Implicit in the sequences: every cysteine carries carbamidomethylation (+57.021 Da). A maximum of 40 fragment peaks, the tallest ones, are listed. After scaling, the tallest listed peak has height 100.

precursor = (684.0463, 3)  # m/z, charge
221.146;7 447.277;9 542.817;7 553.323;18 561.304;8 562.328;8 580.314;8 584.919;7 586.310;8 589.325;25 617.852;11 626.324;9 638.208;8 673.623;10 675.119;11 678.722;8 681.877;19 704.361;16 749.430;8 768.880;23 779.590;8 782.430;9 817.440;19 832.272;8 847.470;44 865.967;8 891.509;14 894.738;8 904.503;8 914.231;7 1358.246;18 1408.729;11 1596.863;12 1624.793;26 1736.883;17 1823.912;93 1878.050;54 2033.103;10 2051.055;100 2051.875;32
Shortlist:
1. TAALVLHGQK[hydroxyisobutyryl]QEVTALER 40%
2. anything else 60%
Peaks accounted for: 553.323: b10^2, 580.314: y9^2, 589.325: y5, 681.877: b12^2, 817.440: y7, 847.470: y14^2, 891.509: b9, 1878.050: y16

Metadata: The sample was taken from Mus musculus. The study asks whether protein lactylation drives the transition from acute kidney injury to chronic kidney disease in mice. Severe and moderate ischemic AKI models (35 or 25 min bilateral renal ischemia) were compared, and the lactylome of kidney tissue was profiled over time after injury. Proteins were digested with trypsin. Run on timsTOF Pro. Charge deconvolution was applied to those fragments whose charge was readable.